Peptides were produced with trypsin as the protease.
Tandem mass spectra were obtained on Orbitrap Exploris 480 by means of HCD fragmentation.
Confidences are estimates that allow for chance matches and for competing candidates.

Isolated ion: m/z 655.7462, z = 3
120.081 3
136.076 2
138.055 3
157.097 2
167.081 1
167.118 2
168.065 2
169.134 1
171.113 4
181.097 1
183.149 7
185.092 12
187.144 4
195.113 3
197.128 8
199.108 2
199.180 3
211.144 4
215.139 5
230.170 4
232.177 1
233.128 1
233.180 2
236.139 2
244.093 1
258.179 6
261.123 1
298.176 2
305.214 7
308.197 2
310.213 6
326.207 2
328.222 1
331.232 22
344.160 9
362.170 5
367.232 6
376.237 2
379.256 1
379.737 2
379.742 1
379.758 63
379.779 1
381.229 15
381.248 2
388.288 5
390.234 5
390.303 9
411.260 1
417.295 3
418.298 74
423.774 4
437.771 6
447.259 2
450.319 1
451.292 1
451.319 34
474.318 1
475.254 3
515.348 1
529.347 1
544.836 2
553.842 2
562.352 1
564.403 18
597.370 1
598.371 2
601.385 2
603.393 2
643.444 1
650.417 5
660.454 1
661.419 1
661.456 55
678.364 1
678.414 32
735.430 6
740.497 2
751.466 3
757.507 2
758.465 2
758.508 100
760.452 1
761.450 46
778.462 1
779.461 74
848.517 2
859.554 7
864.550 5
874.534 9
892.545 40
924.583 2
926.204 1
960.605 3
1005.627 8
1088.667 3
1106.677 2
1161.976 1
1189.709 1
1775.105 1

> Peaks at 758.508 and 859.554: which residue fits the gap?
gap=101.046; residue=threonine (T); residue mass=101.048

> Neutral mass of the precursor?
That works out to 1964.217 Da: (m/z − 1.00728) × 3.

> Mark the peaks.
{"y1": 451.32, "y2": 564.40, "y3": 661.46, "y3++": 331.23, "y4": 758.51, "y4++": 379.76, "y5": 859.55, "y6": 960.61, "b1": 418.30, "b2": 515.35, "b3": 678.41, "b4": 779.46, "b5": 892.55, "b6": 1005.63, "b7": 1106.68, "y3-H2O": 643.44, "y4-H2O": 740.50, "b4-H2O": 761.45, "b5-H2O": 874.53, "b7-H2O": 1088.67, "b8-H2O": 1189.71, "a1": 390.30, "a3": 650.42, "a4": 751.47, "a5": 864.55, "int PP-CO": 167.12, "int TP-CO": 171.11, "int TP-H2O": 181.10, "int PL-CO": 183.15, "int TI-CO": 187.14, "int PP": 195.11, "int TI-H2O": 197.13, "int TP": 199.11, "int PL": 211.14, "int TI": 215.14, "int PY-CO": 233.13, "int PY": 261.12, "int PPL": 308.20, "int TII-H2O": 310.21, "int TII": 328.22, "int PYT-H2O": 344.16, "int PYT": 362.17, "int PYTI": 475.25, "imm Y": 136.08, "whole tag": 305.21}

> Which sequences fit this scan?
(+304.21)-LPYTIITTPPLK(+304.21)
Match probability: 0.99

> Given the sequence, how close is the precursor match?
The theoretical value, m/z 655.7475, yields a relative error of -2.0 ppm.